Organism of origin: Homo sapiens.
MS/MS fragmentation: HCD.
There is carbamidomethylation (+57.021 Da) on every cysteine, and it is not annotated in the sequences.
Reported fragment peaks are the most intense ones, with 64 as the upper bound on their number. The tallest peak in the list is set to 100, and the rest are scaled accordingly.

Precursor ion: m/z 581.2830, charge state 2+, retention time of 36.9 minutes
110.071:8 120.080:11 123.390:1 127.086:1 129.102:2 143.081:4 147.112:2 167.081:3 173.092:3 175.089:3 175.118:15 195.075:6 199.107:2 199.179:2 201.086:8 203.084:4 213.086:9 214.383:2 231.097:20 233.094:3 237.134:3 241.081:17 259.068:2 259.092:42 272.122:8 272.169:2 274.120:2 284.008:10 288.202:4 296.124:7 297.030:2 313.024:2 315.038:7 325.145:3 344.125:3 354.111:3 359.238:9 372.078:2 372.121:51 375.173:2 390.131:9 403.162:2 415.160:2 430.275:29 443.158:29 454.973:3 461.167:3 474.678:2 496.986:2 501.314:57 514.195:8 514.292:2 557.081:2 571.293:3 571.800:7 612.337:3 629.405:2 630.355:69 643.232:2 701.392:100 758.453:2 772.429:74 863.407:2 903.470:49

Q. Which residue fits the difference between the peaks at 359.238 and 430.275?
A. Gap: 71.037 | Match: alanine (A) | Residue mass: 71.037

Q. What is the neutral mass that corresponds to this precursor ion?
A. A neutral mass of 1160.551 Da follows from (m/z − 1.00728) × 2.

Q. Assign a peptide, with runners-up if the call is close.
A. EEMAAEAAALR
How sure: 0.99

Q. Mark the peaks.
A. [(175.118, "y1"), (288.202, "y2"), (359.238, "y3"), (430.275, "y4"), (501.314, "y5"), (630.355, "y6"), (701.392, "y7"), (772.429, "y8"), (903.470, "y9"), (259.092, "b2"), (390.131, "b3"), (461.167, "b4"), (241.081, "b2-H2O"), (372.121, "b3-H2O"), (443.158, "b4-H2O"), (514.195, "b5-H2O"), (643.232, "b6-H2O"), (231.097, "a2"), (143.081, "internal-AA"), (173.092, "internal-AE-CO"), (175.089, "internal-MA-CO"), (201.086, "internal-AE"), (203.084, "internal-MA"), (272.122, "internal-AAE"), (274.120, "internal-MAA"), (403.162, "internal-EMAA")]